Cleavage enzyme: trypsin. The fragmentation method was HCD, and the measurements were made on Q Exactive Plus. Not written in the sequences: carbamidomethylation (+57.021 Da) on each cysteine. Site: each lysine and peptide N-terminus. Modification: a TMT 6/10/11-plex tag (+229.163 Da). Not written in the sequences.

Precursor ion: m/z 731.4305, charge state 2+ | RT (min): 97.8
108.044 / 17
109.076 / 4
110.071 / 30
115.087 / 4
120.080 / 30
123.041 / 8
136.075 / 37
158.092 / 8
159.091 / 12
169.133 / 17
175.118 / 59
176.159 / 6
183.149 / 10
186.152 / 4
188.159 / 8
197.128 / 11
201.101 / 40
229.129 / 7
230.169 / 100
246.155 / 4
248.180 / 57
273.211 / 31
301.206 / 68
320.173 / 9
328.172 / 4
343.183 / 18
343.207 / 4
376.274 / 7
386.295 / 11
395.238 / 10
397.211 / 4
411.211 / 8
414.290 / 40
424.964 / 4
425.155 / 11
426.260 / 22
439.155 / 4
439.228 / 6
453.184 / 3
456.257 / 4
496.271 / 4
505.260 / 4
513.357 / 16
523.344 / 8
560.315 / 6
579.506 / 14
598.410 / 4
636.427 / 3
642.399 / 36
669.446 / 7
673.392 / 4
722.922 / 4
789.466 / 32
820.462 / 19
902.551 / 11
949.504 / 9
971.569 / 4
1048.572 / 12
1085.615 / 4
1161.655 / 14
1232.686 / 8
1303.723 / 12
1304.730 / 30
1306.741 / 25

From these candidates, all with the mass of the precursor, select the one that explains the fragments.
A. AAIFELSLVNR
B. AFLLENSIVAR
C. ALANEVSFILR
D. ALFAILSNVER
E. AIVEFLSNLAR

E fits best. Matched ions (b and y): 3 for A, 4 for B, 5 for C, 5 for D and 14 for E.

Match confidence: confident, 99%
Annotated peaks:
F immonium	120.080
y1-NH3	158.092
y1	175.118
y2-NH3	229.129
cleaved tag	230.169
y2	246.155
a1	273.211
b1	301.206
a2	386.295
b2	414.290
y4-NH3	456.257
b3	513.357
y5	560.315
b4	642.399
y6	673.392
precursor-NH3 2+	722.922
b5	789.466
y7	820.462
b6	902.551
y8	949.504
b7-H2O	971.569
y9	1048.572
b8-H2O	1085.615
y10	1161.655